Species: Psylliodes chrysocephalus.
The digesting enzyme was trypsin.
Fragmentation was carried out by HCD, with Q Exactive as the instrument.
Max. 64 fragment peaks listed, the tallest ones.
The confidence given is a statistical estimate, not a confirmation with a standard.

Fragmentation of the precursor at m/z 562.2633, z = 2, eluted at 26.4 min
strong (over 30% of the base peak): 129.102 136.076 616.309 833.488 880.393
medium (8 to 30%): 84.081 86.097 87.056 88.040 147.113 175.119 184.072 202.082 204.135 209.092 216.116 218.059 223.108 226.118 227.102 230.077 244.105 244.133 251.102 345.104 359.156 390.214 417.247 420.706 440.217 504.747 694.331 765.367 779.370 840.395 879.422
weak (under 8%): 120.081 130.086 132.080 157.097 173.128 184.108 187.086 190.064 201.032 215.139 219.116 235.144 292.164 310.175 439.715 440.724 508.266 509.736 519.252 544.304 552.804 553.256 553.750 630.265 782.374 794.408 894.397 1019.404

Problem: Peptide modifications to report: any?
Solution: Negative.

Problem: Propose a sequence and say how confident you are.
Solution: {"DKDAGEWFR": "near certain, 99%"}

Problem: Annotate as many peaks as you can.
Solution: 84.081 = immonium K-NH3, 88.040 = a1, 120.081 = immonium F, 175.119 = y1, 226.118 = b2-H2O, 227.102 = b2-NH3, 359.156 = b3, 504.747 = y8++, 508.266 = y3, 553.256 = prec-H2O++, 553.750 = prec-NH3++, 694.331 = y5, 765.367 = y6, 880.393 = y7
Likely co-fragmented peptide: NDDYPEWGK/2 at m/z 562.24, with 147.113 = y1, 204.135 = y2, 230.077 = b2, 345.104 = b3, 390.214 = y3, 519.252 = y4, 616.309 = y5, 779.370 = y6, 894.397 = y7